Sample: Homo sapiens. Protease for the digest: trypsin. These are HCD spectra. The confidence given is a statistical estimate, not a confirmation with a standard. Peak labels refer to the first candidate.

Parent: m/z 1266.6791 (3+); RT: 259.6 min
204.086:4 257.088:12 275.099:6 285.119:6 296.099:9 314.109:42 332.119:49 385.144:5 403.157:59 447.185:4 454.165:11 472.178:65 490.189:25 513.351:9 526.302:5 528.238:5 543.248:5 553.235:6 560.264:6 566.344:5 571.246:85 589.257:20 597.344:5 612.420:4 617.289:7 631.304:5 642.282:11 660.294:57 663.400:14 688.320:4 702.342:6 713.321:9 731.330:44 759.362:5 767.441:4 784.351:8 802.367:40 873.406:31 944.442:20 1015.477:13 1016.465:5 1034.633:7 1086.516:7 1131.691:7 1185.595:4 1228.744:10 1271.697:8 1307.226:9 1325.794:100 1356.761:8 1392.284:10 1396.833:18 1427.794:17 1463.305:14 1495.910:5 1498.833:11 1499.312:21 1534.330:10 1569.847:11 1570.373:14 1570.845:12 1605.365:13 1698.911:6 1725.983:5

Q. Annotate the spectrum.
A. y4 513.35; y5 612.42; y9 1034.63; y10 1131.69; y10++ 566.34; y11 1228.74; y12 1325.79; y12++ 663.40; y13 1396.83; y14 1495.91; y16 1725.98; y24++ 1271.70; y25++ 1307.23; y26++ 1356.76; y27++ 1392.28; y28++ 1427.79; y29++ 1463.31; y30++ 1498.83; y31++ 1534.33; y32++ 1569.85; y33++ 1605.37; b3 275.10; b4 332.12; b5 403.16; b6 490.19; b7 589.26; b8 660.29; b9 731.33; b10 802.37; b11 873.41; b12 944.44; b13 1015.48; b14 1086.52; b15 1185.60; b3-H2O 257.09; b4-H2O 314.11; b5-H2O 385.14; b6-H2O 472.18; b7-H2O 571.25; b8-H2O 642.28; b9-H2O 713.32; b10-H2O 784.35

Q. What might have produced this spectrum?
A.
1. (carb)-GSSGASVAAAAAAAVAVVESMVTATEVAPPPPPVEVPIRK (confidence 99%)

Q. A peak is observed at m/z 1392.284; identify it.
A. The peak at m/z 1392.284 belongs to y27++, i.e. the last 27 residues (AVAVVESMVTATEVAPPPPPVEVPIRK), charge 2+.

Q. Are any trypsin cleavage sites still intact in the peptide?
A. No cut occurred after R39, so the count is 1.

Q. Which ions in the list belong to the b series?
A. b3, b4, b5, b6, b7, b8, b9, b10, b11, b12, b13, b14 and b15.